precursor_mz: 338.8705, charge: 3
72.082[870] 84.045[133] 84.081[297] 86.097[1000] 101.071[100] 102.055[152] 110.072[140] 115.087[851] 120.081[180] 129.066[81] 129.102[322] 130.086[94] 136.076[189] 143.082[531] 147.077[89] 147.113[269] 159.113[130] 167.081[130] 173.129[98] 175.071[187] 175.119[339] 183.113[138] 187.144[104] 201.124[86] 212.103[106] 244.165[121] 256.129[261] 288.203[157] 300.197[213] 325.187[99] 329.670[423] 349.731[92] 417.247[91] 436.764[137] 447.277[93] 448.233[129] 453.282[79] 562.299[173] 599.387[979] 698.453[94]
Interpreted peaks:
mz,ion
86.097,Imm-L/I
599.387,y5
72.082,Imm-V
115.087,a2
143.082,b2
129.102,y1-H2O
84.081,Imm-K-NH3
147.113,y1
300.197,y5++
175.071,internal SS
436.764,y8++
212.103,b3-H2O
325.187,internal PNL
698.453,y6
130.086,y1-NH3
349.731,y6++
147.077,internal SS-CO
453.282,internal PNLK
Leading candidate: AASSVPNLKK
How sure: high, 90%
PTMs: none
Calculated monoisotopic mass: 1013.5869 Da
Share of listed intensity explained: 65%
Bonds covered: 4 of 9
Protein: Microtubule-associated protein 1S (MAP1S, Q66K74)
Taxon: Homo sapiens
Stretches of unproven order: P6-K9

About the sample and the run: The sample analysed here came from Homo sapiens. Conditions of this sample: material: glioblastoma cell line cells. Fragmentation = HCD.